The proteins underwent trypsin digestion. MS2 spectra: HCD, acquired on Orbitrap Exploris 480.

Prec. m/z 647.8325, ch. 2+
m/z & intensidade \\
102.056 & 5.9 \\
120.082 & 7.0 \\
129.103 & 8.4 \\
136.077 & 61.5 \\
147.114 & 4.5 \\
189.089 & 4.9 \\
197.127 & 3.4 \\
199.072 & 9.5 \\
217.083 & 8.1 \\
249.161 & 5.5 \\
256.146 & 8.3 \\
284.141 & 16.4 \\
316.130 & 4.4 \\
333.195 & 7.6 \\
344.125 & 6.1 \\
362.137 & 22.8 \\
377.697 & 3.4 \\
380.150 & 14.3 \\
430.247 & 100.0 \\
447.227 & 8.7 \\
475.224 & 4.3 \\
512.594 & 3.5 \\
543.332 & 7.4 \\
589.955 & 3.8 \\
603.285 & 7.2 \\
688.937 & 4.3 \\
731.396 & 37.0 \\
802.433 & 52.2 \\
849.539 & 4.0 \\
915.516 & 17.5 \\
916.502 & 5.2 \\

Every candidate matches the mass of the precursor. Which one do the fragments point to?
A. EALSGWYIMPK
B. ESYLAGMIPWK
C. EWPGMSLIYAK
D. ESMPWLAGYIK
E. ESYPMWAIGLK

Option B.

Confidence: 0.99
Fragment assignments: 102.056 = a1, 129.103 = y1-H2O, 136.077 = Y immonium, 147.114 = y1, 189.089 = a2, 199.072 = b2-H2O, 217.083 = b2, 256.146 = int. PW-CO, 284.141 = int. PW, 333.195 = y2, 362.137 = b3-H2O, 380.150 = b3, 430.247 = y3, 475.224 = b4-H2O, 543.332 = y4, 603.285 = b6-H2O, 731.396 = y6, 802.433 = y7, 915.516 = y8